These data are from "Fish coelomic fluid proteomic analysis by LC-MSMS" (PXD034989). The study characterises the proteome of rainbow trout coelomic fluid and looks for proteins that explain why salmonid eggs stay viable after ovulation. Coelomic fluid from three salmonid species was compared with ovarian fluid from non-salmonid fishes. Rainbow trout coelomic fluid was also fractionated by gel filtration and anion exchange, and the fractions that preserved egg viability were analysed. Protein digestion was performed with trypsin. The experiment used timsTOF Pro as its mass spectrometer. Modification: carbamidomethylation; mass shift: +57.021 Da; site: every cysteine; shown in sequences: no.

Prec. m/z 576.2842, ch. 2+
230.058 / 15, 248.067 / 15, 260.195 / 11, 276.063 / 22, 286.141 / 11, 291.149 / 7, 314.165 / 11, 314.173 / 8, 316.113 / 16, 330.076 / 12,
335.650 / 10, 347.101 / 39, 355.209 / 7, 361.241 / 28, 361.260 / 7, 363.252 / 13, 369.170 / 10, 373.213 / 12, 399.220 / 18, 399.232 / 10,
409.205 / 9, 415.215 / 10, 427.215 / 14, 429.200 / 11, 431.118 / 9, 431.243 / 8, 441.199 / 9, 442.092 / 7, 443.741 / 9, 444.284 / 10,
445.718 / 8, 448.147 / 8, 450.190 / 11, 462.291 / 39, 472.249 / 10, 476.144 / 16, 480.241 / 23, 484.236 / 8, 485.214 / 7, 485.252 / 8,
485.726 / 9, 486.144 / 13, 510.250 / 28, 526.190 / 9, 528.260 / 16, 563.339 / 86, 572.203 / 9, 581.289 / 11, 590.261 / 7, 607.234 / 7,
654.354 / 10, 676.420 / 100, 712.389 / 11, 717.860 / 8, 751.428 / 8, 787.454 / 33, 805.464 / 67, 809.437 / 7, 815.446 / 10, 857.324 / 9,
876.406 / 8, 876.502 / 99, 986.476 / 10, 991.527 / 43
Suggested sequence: CDAELTTTIK
Reliability: very high
Modifications: only the fixed ones | Formula: C47H82N12O19S | Precursor mass error: -0.1 ppm | Intensity explained: 58% | Cleavages seen: 8 of 9 | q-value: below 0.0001 | Observed mass: 1150.554 Da | Order taken from the database: I9-K10
Matched peaks: 676.420 y6 | 876.502 y8 | 563.339 y5 | 805.464 y7 | 991.527 y9 | 347.101 b3 | 462.291 y4 | 787.454 y7-H2O | 361.241 y3 | 276.063 b2 | 316.113 internal DAE | 476.144 b4 | 248.067 a2 | 260.195 y2 | 429.200 internal DAEL | 444.284 y4-H2O | 415.215 internal AELT | 448.147 a4